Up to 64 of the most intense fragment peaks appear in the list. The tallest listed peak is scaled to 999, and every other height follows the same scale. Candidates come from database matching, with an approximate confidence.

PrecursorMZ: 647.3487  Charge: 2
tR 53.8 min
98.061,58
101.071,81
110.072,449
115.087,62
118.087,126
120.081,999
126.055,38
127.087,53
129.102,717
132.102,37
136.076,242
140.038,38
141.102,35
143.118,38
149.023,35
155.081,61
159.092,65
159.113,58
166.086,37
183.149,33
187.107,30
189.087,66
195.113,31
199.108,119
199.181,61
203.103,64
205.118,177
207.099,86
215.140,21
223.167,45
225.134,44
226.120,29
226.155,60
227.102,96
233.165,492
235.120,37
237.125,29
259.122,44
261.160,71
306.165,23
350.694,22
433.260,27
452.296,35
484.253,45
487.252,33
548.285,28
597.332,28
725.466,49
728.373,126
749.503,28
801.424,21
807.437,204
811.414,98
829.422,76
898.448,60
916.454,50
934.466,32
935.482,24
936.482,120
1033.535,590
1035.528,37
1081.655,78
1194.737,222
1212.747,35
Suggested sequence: FLPETRIMTSV
How sure: 99%
Could also be: none in contention
PTMs: none | Error: +2.3 ppm | Share of listed intensity explained: 48% | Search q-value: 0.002 | Protein: Protein ecdysoneless homolog (ECD, O95905) | Species: Homo sapiens | Measured neutral mass: 1292.683 Da
Labelled peaks:
y1 118.087
Imm-F 120.081
y2-H2O 187.107
internal TS 189.087
internal PE-CO 199.108
y2 205.118
internal PE 227.102
a2 233.165
b2 261.160
y3 306.165
internal PETR 484.253
b4 487.252
internal PETRI 597.332
internal PETRIM 728.373
y7 807.437
y8 936.482
y9 1033.535

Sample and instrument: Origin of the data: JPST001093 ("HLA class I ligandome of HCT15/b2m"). The origin of the sample is Homo sapiens. Was there a digestion step? No, the peptides were measured without protease treatment. Tandem mass spectra were obtained on Q Exactive.